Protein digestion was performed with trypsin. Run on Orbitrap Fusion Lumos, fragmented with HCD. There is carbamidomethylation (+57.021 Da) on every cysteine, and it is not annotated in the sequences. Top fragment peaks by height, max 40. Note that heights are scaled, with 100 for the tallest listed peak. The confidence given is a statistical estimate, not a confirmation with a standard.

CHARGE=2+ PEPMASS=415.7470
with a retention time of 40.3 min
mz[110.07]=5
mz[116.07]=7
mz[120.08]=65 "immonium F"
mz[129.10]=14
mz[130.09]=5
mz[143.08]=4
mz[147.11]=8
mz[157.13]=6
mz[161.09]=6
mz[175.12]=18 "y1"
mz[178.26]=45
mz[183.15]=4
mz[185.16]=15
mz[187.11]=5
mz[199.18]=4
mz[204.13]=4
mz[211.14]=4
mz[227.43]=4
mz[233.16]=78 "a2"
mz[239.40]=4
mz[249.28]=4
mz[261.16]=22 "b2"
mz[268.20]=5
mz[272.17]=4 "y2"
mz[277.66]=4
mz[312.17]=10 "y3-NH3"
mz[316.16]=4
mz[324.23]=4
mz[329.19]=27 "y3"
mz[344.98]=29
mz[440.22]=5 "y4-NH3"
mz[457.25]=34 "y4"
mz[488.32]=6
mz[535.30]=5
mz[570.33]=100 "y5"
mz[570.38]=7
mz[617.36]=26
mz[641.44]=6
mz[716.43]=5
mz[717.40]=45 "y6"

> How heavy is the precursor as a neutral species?
829.479 Da; that is (m/z − 1.00728) times 2.

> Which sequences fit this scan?
LFLQGPR
Confidence: 99%
Not ruled out: none

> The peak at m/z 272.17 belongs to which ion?
Peak m/z 272.17 -> y2: the last 2 residues (PR), charge 1+.

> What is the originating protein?
Pyruvate carboxylase (PC, A0A8J8YQ21, Papio anubis), residues 1037 to 1043.

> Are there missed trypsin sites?
No missed cleavages.

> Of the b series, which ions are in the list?
b2.